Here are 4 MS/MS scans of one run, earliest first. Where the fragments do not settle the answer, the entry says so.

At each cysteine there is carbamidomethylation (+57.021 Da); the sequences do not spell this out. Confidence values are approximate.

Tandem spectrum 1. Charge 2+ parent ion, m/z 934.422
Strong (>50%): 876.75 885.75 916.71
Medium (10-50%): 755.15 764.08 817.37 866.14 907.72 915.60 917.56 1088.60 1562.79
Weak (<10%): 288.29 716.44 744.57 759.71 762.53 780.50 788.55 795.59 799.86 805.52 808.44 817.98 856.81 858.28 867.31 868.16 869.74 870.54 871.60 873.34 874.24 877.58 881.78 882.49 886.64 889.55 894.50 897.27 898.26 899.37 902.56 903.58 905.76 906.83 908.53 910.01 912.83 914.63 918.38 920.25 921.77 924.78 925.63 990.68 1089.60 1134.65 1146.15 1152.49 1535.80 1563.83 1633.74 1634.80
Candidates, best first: {"HPASAQSTPSSTPHAS(+79.97)PK": "85%", "anything else": "15%"}
Peak labels:
288.29 b3-H2O
716.44 y6
762.53 b8-H2O
764.08 b16-H3PO4 2+
780.50 b8
817.37 y7
866.14 y17 2+
885.75 prec-H3PO4 2+
990.68 y10-H3PO4
1088.60 y10
1089.60 y10 isotope
1134.65 b12-H2O
1152.49 b12
1535.80 y16-H3PO4
1562.79 y15
1563.83 y15 isotope
1633.74 y16
1634.80 y16 isotope

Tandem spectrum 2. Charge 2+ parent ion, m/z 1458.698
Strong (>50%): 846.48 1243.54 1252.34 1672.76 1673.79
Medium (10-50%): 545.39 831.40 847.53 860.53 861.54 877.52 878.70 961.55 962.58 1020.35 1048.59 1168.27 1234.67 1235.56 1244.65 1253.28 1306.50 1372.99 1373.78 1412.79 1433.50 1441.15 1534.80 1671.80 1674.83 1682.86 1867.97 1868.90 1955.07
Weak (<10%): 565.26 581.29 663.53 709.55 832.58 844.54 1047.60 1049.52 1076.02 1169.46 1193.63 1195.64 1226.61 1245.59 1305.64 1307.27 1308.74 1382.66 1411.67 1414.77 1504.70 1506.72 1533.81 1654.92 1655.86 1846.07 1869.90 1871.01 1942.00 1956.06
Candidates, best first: {"GNLQPAPAQPPGDPAAQASVSN(+0.98)GEDAGGGVGK selected as M+1": "40%", "anything else": "60%"}
Peak labels:
545.39 y7
581.29 b6
846.48 y10
847.53 y10 isotope
860.53 b9-NH3
861.54 b9-NH3 isotope
877.52 b9
878.70 b9 isotope
961.55 y11
962.58 y11 isotope
1020.35 y23 2+
1048.59 y12
1049.52 y12 isotope
1168.27 y26 2+
1226.61 b13-NH3
1234.67 y14
1243.54 b13
1244.65 b13 isotope
1252.34 y28 2+
1305.64 y15
1372.99 y30 2+
1411.67 b15
1504.70 y17
1654.92 y19-H2O
1672.76 y19
1673.79 y19 isotope
1867.97 b20
1868.90 b20 isotope
1942.00 y22
1955.07 b21
1956.06 b21 isotope

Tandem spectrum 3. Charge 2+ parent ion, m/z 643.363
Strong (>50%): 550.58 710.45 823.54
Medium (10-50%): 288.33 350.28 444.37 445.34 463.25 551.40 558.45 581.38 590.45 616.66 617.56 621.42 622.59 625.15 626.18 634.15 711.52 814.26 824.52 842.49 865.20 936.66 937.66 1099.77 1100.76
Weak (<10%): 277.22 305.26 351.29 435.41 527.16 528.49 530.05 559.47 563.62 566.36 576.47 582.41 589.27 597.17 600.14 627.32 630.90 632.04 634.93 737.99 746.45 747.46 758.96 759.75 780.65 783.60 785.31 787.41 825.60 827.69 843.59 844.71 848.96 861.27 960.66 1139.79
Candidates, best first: {"SVYLIEHPSLK": "99%"}
Peak labels:
350.28 b3
351.29 b3 isotope
435.41 a4
444.37 y4
463.25 b4
550.58 y9 2+
558.45 b5-H2O
576.47 b5
581.38 y5
582.41 y5 isotope
600.14 y10 2+
634.15 prec-H2O 2+
710.45 y6
711.52 y6 isotope
823.54 y7
842.49 b7
843.59 b7 isotope
936.66 y8
937.66 y8 isotope
1099.77 y9
1100.76 y9 isotope
1139.79 b10

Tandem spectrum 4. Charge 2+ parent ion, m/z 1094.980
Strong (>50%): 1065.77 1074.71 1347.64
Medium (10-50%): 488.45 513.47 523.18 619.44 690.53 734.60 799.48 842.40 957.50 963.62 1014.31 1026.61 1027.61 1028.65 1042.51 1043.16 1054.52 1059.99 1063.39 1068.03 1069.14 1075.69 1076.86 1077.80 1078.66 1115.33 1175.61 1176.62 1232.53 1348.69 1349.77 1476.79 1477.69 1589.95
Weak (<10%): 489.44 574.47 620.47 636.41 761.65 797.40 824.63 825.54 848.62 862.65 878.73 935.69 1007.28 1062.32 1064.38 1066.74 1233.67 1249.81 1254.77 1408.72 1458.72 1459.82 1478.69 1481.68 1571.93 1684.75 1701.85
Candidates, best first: {"ASM(+15.99)MYLEN(+0.98)GTPDTAAMALER": "55%", "ASMM(+15.99)YLEN(+0.98)GTPDTAAMALER": "45%"}
The peaks do not settle the modification site.
Peak labels (best match):
488.45 y4
619.44 y5
620.47 y5 isotope
690.53 y6
761.65 y7
824.63 b7-H2O
842.40 b7
862.65 y8
957.50 b8
1014.31 b9
1074.71 y10
1075.69 y10 isotope
1115.33 b10
1175.61 y11
1176.62 y11 isotope
1232.53 y12
1233.67 y12 isotope
1347.64 y13
1348.69 y13 isotope
1458.72 y14-H2O
1476.79 y14
1477.69 y14 isotope
1481.68 b14-H2O
1571.93 y15-H2O
1589.95 y15
1684.75 b16-NH3
1701.85 b16

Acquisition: The sample comes from Mus musculus. Conditions of this sample: run type: fraction series; material: brain; extract: whole proteome, in-gel tryptic digest; fraction: 9. Protein digestion was performed with trypsin. MS2 spectra: CID, acquired on LTQ Orbitrap. The fragment scans are low resolution (about ±0.5 m/z).